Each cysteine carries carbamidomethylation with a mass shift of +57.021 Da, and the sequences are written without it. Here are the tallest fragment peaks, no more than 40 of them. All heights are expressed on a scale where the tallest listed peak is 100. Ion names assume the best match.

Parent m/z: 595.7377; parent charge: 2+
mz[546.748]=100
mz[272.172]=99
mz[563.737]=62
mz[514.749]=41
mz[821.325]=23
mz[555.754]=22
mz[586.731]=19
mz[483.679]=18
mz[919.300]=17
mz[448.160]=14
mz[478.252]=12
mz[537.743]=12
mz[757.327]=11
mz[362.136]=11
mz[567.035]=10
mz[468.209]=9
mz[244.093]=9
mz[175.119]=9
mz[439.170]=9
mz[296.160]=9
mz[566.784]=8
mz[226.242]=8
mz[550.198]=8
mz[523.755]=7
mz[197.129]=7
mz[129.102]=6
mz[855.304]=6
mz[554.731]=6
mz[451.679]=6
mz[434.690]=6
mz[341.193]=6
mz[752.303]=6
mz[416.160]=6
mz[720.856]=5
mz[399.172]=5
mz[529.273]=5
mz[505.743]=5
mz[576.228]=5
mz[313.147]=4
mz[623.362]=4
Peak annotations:
y1 +R 175.12
y2 +P 272.17
y3 +S[Phospho] 439.17
y4 +H 576.23
y5++ +M[Oxidation] 362.14
y7++ +GD 448.16
y8++ +A 483.68
b3 +[Gln->pyro-Glu]-QLA 296.16
b5 +GD 468.21
b7 +M[Oxidation]H 752.30
b8 +S[Phospho] 919.30
y3-H3PO4 341.19
y4-H3PO4 478.25
y5-H3PO4++ 313.15
y7-H3PO4++ 399.17
y7-CH4SO++ 416.16
y8-H3PO4++ 434.69
y8-CH4SO++ 451.68
b8-H3PO4 821.33
b8-CH4SO 855.30
a2 197.13
p-H3PO4++ 546.75
p-CH4SO++ 563.74
p-H2O++ 586.73
int AGD 244.09
Leading candidate: [Gln->pyro-Glu]-QLAGDM[Oxidation]HS[Phospho]PR
Match probability: 99%
Calculated monoisotopic mass: 1189.4587 Da | Observed mass: 1189.461 Da

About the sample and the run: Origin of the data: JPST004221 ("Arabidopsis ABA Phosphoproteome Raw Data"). In terms of species, the sample is from Arabidopsis thaliana. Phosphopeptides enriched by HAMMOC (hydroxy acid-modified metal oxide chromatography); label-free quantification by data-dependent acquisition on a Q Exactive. Sample conditions: strain: Col-0; genotype: wild type; material: shoot; treatment: abscisic acid (ABA); dose: 50 µM; time: 90 min; extract: phosphopeptide enrichment (HAMMOC). Digestion protease: trypsin. Which instrument and fragmentation? Q Exactive and HCD.